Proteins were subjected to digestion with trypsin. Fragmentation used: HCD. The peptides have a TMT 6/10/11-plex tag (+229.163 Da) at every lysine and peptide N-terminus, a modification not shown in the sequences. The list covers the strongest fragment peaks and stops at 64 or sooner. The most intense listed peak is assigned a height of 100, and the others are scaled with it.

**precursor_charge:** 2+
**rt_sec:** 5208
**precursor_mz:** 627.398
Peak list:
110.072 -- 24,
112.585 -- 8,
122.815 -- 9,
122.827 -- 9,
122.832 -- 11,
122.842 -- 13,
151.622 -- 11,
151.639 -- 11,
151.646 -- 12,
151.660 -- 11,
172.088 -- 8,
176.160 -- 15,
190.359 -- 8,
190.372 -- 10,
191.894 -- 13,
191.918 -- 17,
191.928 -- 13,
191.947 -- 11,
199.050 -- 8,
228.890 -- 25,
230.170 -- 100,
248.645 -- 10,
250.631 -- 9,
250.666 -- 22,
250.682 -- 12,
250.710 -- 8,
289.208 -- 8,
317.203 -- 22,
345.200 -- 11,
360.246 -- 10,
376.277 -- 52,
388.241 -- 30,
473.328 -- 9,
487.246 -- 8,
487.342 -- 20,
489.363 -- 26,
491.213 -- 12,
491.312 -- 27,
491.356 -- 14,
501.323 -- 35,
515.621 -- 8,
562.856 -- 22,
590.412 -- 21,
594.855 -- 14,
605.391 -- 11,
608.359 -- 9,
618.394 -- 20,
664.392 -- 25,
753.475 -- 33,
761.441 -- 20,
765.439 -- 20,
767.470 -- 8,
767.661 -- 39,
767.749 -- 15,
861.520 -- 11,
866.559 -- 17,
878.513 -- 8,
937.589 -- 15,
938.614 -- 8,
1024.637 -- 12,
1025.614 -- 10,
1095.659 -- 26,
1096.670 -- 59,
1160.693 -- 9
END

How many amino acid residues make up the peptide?
A total of 7 residues.

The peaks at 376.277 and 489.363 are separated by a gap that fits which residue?
Gap 113.086: leucine or isoleucine (L/I), residue mass 113.084.

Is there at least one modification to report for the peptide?
No.

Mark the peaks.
{"376.277": "y1", "489.363": "y2", "590.412": "y3", "753.475": "y4", "866.559": "y5", "937.589": "y6", "317.203": "b1", "388.241": "b2", "501.323": "b3", "664.392": "b4", "765.439": "b5", "878.513": "b6", "289.208": "a1", "360.246": "a2", "473.328": "a3", "618.394": "precursor-H2O++", "230.170": "tag ion"}

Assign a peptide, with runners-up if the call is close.
  SAIYTLK (almost certain)

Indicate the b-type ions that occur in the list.
b1, b2, b3, b4, b5 and b6.

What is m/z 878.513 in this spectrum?
For m/z 878.513, the assignment is b6: the first 6 residues (SAIYTL), charge 1+.

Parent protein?
Peptidase (CYJ91_13780, A0AAP8LV00), residues 646 to 652 (not unique: other genes encoding it, 5).

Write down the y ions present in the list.
y1, y2, y3, y4, y5 and y6.